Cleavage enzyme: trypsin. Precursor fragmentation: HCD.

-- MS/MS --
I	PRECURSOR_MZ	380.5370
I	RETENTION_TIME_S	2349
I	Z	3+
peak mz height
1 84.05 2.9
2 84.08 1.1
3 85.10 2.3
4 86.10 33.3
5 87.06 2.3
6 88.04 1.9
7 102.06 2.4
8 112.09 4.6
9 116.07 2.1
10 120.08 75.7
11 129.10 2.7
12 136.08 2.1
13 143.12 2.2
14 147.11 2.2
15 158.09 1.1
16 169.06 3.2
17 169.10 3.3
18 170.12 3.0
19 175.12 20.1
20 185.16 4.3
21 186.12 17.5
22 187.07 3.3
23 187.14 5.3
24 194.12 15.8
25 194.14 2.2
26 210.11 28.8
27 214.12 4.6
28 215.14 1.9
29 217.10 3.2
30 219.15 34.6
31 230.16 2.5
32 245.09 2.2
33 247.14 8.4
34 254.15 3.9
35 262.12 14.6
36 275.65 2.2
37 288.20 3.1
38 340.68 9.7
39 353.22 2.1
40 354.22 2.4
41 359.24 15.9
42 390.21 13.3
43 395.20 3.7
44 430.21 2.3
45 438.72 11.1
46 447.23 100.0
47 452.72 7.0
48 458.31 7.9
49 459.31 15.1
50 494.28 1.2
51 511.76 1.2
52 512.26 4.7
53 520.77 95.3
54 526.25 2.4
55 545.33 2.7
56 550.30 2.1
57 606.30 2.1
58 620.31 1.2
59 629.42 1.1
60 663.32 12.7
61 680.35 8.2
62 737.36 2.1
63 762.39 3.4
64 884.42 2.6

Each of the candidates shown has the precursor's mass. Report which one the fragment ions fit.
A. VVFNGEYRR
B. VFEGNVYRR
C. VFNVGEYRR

Option C.

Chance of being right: 0.99
Assignments:
| m/z | ion |
|---|---|
| 84.05 | Imm-E-H2O |
| 87.06 | Imm-N |
| 102.06 | Imm-E |
| 112.09 | Imm-R-NH3 |
| 120.08 | Imm-F |
| 136.08 | Imm-Y |
| 158.09 | y1-NH3 |
| 169.06 | int(GE-H2O) |
| 175.12 | y1 |
| 186.12 | int(NV-CO) |
| 187.07 | int(GE) |
| 214.12 | int(NV) |
| 219.15 | a2 |
| 247.14 | b2 |
| 262.12 | int(FN) |
| 340.68 | y5 2+ |
| 390.21 | y6 2+ |
| 438.72 | y7-NH3 2+ |
| 447.23 | y7 2+ |
| 494.28 | y3 |
| 511.76 | y8-H2O 2+ |
| 512.26 | y8-NH3 2+ |
| 520.77 | y8 2+ |
| 606.30 | y4-NH3 |
| 663.32 | y5-NH3 |
| 680.35 | y5 |
| 762.39 | y6-NH3 |